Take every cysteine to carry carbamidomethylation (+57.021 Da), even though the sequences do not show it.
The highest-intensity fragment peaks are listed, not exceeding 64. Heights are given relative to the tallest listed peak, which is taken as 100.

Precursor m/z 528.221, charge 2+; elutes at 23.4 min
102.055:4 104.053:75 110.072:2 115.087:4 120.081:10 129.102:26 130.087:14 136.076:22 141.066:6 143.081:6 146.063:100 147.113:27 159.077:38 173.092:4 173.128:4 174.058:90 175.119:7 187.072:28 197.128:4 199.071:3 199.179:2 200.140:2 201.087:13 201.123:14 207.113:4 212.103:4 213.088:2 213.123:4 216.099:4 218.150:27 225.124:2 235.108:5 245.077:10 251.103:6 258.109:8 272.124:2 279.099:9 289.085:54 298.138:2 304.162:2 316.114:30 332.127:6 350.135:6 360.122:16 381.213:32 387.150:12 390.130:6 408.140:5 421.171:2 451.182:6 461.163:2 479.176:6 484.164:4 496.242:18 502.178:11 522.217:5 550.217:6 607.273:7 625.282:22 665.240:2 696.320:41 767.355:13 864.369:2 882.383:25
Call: [Acetyl]-MDAAEDYAK (very strong, 99%)
Modifications: acetylation on the N-terminus
Theoretical neutral mass: 1054.4277 Da
Intensity explained: 90%
Cleavages seen: 8 of 8
Source protein: Aspartate--tRNA ligase, cytoplasmic (DARS1, P14868)
Residues: 18-26
Organism: Homo sapiens
Precursor neutral mass: 1054.427 Da
Order not fixed by the main ion series: none
Ion assignments:
y1 147.113
y2 218.150
y3 381.213
y4 496.242
y5 625.282
y6 696.320
y7 767.355
y8 882.383
b1 174.058
b2 289.085
b3 360.122
y1-18 129.102
y1-17 130.087
y2-18 200.140
y2-17 201.123
y5-18 607.273
y8-18 864.369
a1 146.063
a3 332.127
int AA-28 115.087
int AA 143.081
int DA-28 159.077
int AE-28 173.092
int DA 187.072
int AE 201.087
int YA-28 207.113
int YA 235.108
int ED 245.077
int DY-28 251.103
int DAA 258.109
int AAE 272.124
int DY 279.099
int AED 316.114
int DYA 350.135
int DAAE 387.150
int EDY-18 390.130
int EDY 408.140
int AEDY 479.176
immonium E 102.055
immonium M 104.053
immonium Y 136.076

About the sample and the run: Source organism: Homo sapiens. The sample: run type: fraction series; material: post-mortem brain tissue; clinical group: dementia; fraction: ERLIC fraction 17. The spectra were recorded with HCD fragmentation.